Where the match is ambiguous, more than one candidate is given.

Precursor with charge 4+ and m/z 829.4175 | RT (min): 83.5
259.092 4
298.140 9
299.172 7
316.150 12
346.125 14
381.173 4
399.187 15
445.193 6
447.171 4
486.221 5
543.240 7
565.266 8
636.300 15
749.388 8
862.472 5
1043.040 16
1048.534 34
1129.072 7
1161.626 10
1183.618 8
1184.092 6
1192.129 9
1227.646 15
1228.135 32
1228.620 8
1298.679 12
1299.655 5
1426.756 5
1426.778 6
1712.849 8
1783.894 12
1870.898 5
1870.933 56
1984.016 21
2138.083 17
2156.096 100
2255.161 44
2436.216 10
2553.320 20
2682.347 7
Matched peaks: 2156.10 [y21], 1870.93 [y18], 2255.16 [y22], 1048.53 [y10], 1984.02 [y19], 2553.32 [y25], 2138.08 [y21-H2O], 1043.04 [y20 2+], 399.19 [b4-H2O], 1227.65 [y24 2+], 636.30 [y6], 346.13 [int. SEE], 1783.89 [y17], 1298.68 [y12], 316.15 [b3], 2436.22 [y24-H2O], 1161.63 [y11], 1192.13 [y23 2+], 298.14 [b3-H2O], 565.27 [y5], 1183.62 [y23-NH3 2+], 749.39 [y7], 1712.85 [y16], 299.17 [int. VAQ], 2682.35 [y26], 1426.78 [y13], 445.19 [int. SEEV], 1870.90 [b19-H2O], 862.47 [y8], 486.22 [b5-H2O], 447.17 [int. TSEE], 259.09 [int. EE]
Assignment: DVTTSEEVAQVATISANGDKHIGELIASAMEK (prob. 0.99)
Elemental formula: C139H232N38O53S; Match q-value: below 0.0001; Protein: Heat shock protein 60 (SMACR_02337, A0A8S8ZTK5); Taxon: Sordaria macrospora; Observed mass: 3313.641 Da

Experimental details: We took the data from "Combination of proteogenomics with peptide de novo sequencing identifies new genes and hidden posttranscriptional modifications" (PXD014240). In terms of species, the sample is from Sordaria macrospora. Conditions of this sample: strain: R19027 (wild type); genotype: wild type; genome: PRJNA391581; material: mycelium; time: 7 days; medium: BMM liquid medium; method: trypsin digestion, pH 8. Digestion protease: trypsin.